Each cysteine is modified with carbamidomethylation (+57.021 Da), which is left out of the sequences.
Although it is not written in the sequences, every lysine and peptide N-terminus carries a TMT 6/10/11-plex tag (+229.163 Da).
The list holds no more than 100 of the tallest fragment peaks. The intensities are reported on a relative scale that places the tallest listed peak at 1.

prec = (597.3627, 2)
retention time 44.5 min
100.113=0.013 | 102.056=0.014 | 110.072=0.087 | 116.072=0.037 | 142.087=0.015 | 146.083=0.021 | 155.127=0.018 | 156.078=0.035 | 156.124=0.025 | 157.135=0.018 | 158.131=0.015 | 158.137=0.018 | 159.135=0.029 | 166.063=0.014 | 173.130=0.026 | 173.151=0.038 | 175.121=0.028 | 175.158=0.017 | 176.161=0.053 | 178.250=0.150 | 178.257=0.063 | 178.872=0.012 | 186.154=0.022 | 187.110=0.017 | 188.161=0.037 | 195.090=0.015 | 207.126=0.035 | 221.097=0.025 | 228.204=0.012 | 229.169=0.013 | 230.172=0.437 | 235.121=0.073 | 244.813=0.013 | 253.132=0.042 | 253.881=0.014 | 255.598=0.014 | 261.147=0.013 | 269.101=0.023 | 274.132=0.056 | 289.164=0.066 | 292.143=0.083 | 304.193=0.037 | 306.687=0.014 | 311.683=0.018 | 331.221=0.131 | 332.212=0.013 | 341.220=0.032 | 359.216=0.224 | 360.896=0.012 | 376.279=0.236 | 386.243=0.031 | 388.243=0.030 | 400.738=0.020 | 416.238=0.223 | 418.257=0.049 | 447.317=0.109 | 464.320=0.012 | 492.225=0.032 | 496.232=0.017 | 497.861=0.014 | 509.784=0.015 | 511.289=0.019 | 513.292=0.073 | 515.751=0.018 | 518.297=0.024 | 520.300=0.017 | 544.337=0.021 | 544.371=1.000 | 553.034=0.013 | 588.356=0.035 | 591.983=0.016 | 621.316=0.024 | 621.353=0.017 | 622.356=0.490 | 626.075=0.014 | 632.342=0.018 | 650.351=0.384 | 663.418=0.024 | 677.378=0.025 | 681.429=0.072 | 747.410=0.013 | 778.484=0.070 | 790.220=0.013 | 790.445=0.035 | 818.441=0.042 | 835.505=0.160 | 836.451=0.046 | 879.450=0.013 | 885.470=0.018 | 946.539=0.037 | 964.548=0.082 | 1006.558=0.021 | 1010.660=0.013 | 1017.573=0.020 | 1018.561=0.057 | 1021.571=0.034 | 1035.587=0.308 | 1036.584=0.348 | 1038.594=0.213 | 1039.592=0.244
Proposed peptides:
  EGPHPAK	secure, 99%
Monoisotopic mass: 1192.6970 Da
Precursor error: +11.6 ppm
Intensity explained: 59%
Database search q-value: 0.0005
Organism: Desulfitobacterium hafniense
Neutral mass: 1192.711 Da
Labelled peaks:
- Imm-E, 102.056
- Imm-H, 110.072
- int. PH-CO, 207.126
- whole tag, 230.172
- int. PH, 235.121
- int. GPH, 292.143
- a1, 331.221
- y4²⁺, 341.220
- b1, 359.216
- y1, 376.279
- a2, 388.243
- b2, 416.238
- y6²⁺, 418.257
- y2, 447.317
- b3, 513.292
- y3, 544.371
- precursor-H2O²⁺, 588.356
- a4, 622.356
- b4-H2O, 632.342
- b4, 650.351
- y4-H2O, 663.418
- y4, 681.429
- b5, 747.410
- y5, 778.484
- a6, 790.445
- b6, 818.441
- y6, 835.505

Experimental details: Species of origin: Desulfitobacterium hafniense DCB-2. Sample details: strain: DCB-2; material: cells; extract: OFF-Gel peptide fraction; fraction: 09. Proteolysis: trypsin. Instrument: Orbitrap Fusion Lumos; fragmentation: HCD.